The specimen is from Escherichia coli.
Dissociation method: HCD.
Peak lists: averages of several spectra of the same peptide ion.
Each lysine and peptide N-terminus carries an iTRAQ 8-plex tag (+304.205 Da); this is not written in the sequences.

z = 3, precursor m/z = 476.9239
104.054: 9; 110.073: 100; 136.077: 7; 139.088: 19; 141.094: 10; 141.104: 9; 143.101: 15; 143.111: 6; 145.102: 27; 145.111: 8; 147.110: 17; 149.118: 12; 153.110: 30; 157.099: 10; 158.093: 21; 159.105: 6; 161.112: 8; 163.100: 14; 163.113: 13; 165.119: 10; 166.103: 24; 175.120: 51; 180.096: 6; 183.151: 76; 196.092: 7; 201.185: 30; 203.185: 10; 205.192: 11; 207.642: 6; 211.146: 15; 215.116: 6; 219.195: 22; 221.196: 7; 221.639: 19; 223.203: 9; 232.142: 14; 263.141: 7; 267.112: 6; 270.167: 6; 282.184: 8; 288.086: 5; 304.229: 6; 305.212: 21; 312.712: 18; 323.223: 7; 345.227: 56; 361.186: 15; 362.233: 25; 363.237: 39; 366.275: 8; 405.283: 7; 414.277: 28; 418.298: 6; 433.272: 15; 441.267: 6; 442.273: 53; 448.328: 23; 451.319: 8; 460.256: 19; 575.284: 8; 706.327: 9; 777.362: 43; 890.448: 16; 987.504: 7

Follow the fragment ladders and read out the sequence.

The precursor, m/z 476.9239 with charge state 3+, has neutral mass 1427.750 Da.

Reading the y ions from the C-terminus, with water plus a proton (19.018) as the start:
y1 175.120: +156.102 = R
y3 345.227: +170.107 = a gap that could be A + V, or G + L/I
y4 460.256: +115.029 = D
y5 575.284: +115.028 = D
y6 706.327: +131.043 = M
y7 777.362: +71.035 = A
y8 890.448: +113.086 = L/I
y9 987.504: +97.056 = P
Interval from the last y ion to the full peptide (MH+): 441.25 = H with the terminal +304.21

What the steps support is HPLAMDD[170.107 Da]R; they leave the rest open. Leu and Ile weigh the same, so both are written L.

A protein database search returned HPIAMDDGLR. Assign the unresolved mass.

170.107 = GL (calculated 170.106)
Total: 1427.750 Da calculated, 1427.750 Da from the precursor.

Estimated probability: 0.99
Labelled peaks:
immonium M 104.05
immonium H 110.07
y1-NH3 158.09
y1 175.12
int(PI-CO) 183.15
int(PI) 211.15
b1++ 221.64
b2++ 270.17
int(PIA) 282.18
int(DDG) 288.09
whole tag 305.21
y3 345.23
b4++ 362.23
a1 414.28
b1 442.27
y4 460.26
y5 575.28
y6 706.33
y7 777.36
y8 890.45
y9 987.50